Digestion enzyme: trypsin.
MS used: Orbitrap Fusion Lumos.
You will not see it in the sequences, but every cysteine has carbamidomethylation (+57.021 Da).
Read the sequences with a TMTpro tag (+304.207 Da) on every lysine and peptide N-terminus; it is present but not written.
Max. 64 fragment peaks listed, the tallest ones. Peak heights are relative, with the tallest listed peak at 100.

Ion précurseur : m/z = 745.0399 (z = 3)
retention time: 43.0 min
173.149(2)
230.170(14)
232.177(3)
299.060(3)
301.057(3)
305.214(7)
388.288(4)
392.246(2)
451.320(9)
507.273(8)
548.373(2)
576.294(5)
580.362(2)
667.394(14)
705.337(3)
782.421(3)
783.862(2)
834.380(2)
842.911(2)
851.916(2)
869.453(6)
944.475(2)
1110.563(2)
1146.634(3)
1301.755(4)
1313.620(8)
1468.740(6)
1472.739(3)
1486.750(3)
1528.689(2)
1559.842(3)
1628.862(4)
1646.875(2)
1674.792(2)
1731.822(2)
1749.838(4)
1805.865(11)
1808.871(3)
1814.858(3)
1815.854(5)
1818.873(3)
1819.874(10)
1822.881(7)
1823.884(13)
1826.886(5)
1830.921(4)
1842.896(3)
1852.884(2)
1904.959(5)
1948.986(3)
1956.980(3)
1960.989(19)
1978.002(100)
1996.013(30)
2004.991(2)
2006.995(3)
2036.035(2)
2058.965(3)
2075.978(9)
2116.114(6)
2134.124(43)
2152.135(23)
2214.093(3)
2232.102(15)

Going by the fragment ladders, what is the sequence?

Given a precursor m/z of 745.0399 and a charge of 3+, the neutral mass equals 2232.098 Da.

From a start of water plus a proton (19.018), the y ions read from the C-terminal end:
y1 451.320: +432.302 = K(+304.21)
y2 580.362: +129.042 = E
y3 667.394: +87.032 = S
y4 782.421: +115.027 = D
y5 869.453: +87.032 = S
y6 1301.755: +432.302 = K(+304.21)
y8 1559.842: +258.087 = a mass that would fit E + E
Remainder from the last y ion to MH+: 673.26 = residues not identified by this step

b ions in order from the N-terminus, measured from a proton (1.007):
b1 392.246: +391.239 = S with the terminal +304.21
b2 507.273: +115.027 = D

The complement of y 1559.842 lies 167.00 from b 507.273: S(+79.97)

Result: SDS[+79.9663]{258.087}KSDSEK, incomplete where a mass is shown.

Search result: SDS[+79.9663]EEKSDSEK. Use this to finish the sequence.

258.087 Da is EE, whose residues add up to 258.085.
Whole peptide: calculated 2232.098 Da, measured 2232.098.

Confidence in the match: 99%
Labelled peaks:
305.214 → whole tag
392.246 → b1
451.320 → y1
507.273 → b2
576.294 → b3-H3PO4
580.362 → y2
667.394 → y3
705.337 → b4-H3PO4
782.421 → y4
783.862 → b8 2+
834.380 → b5-H3PO4
842.911 → b10-H3PO4 2+
869.453 → y5
1301.755 → y6
1468.740 → b8-H3PO4
1559.842 → y8
1628.862 → y9-H3PO4